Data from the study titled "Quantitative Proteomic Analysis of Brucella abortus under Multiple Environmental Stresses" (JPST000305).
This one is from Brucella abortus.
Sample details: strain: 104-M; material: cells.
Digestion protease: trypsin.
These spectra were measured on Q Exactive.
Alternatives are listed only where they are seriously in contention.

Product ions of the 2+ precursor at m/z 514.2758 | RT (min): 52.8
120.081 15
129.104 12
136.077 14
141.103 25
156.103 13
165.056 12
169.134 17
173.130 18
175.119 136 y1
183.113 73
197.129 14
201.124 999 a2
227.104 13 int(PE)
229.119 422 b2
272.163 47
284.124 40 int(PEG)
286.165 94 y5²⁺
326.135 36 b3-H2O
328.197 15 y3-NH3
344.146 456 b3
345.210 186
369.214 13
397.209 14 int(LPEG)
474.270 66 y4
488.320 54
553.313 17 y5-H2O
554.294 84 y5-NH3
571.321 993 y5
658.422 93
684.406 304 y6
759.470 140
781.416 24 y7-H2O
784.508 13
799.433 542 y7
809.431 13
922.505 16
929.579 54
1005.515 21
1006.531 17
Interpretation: DLDLPEGLR
Estimated confidence: firm, 99%
Modified residues: none | Chemical formula: C44H74N12O16 | Precursor error: +2.4 ppm | Share of listed intensity explained: 83% | Cleavages seen: 5 of 8 | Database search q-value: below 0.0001
Looks chimeric with: VGITGIVLTR (2+, m/z 514.83): y4 488.320, y6 658.422, y7 759.470, y9 929.579